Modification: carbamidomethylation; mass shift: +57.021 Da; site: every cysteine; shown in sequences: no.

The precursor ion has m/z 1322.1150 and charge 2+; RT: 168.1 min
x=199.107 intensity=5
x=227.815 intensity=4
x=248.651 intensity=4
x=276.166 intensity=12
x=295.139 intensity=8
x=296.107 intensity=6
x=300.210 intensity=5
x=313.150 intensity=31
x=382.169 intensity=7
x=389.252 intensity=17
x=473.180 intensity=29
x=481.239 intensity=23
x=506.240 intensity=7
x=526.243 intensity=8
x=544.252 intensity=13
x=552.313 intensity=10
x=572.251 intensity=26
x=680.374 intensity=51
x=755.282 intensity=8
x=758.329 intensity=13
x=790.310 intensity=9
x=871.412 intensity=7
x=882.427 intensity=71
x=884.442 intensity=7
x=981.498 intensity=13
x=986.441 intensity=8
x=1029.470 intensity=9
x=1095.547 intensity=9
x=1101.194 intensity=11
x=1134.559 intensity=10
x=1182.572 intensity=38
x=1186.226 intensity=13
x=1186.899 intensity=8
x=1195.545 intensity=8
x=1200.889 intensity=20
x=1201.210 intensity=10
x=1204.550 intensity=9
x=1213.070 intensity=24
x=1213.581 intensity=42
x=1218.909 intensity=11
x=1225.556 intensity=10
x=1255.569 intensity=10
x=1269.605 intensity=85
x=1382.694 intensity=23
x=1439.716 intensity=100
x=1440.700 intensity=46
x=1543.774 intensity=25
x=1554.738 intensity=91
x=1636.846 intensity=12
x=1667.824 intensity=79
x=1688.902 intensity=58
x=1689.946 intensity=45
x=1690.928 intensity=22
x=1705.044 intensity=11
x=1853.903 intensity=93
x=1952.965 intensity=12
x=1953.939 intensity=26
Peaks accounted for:
mz,ion
1439.716,y(13)+
1853.903,y(16)+
1554.738,y(14)+
1269.605,y(11)+
1667.824,y(15)+
882.427,y(7)+
680.374,y(5)+
1213.581,y(21)++ isotope
1182.572,y(10)+
313.150,int(PTN)
473.180,int(PTNC)
572.251,int(PTNCV)
1213.070,y(21)++
1382.694,y(12)+
389.252,y(3)+
981.498,y(8)+
758.329,int(PTNCVW)
1952.965,y(17)+
276.166,y(2)+
552.313,y(4)+
1204.550,y(21)-NH3++
1095.547,y(9)+
790.310,b(7)+
295.139,int(PTN-H2O)
199.107,int(PT)
Putative peptide: SMPTNCVWLDGLSSNVSDQYLTR (0.99)
Modifications: only the fixed ones
Matched intensity: 66%
Taxon: Homo sapiens

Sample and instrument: The sample comes from Homo sapiens. Sample conditions: strain: LoVo. Digestion: trypsin. Fragmentation = HCD.